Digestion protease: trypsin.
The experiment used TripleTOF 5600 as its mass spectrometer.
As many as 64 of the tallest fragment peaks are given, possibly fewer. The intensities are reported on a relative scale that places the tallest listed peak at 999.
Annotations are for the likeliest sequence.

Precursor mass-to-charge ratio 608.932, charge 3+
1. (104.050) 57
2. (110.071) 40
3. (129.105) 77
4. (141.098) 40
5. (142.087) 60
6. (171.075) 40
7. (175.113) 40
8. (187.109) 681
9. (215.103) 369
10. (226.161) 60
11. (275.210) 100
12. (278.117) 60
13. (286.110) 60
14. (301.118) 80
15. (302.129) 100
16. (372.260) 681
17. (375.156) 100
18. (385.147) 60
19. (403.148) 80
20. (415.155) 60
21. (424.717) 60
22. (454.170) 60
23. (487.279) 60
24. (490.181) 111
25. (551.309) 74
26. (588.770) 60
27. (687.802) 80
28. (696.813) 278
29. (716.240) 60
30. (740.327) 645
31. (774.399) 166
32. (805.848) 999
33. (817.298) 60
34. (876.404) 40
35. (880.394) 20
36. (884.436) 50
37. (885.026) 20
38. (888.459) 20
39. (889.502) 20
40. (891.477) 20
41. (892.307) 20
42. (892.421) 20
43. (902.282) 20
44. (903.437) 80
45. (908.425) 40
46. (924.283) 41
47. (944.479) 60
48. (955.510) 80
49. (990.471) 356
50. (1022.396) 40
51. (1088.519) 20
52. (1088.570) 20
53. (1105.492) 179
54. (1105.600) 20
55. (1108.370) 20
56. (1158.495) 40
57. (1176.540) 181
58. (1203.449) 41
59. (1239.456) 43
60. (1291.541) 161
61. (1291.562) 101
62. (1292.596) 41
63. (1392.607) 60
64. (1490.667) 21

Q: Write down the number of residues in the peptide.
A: 17 residues in total.

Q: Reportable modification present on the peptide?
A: No, none to report.

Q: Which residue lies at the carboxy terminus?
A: Lysine (K)

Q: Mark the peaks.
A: [(275.210, "y2 +KK"), (372.260, "y3 +P"), (774.399, "y7"), (903.437, "y8 +E"), (990.471, "y9 +S"), (1105.492, "y10 +D"), (1176.540, "y11 +A"), (588.770, "y11++"), (1291.562, "y12 +D"), (1392.607, "y13 +T"), (696.813, "y13++"), (740.327, "y14++ +S"), (805.848, "y15++ +M"), (215.103, "b2 +DV"), (687.802, "y13-H2O++"), (817.298, "b8-H2O"), (187.109, "a2"), (403.148, "int TDAD"), (104.050, "M immonium")]

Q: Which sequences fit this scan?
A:
1) DVMSTDADSESEADPKK (secure)

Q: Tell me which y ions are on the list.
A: y2, y3, y7, y8, y9, y10, y11, y12, y13, y14 and y15.

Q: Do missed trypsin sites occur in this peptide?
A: Yes, 1: after K16.

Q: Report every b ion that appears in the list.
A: b2.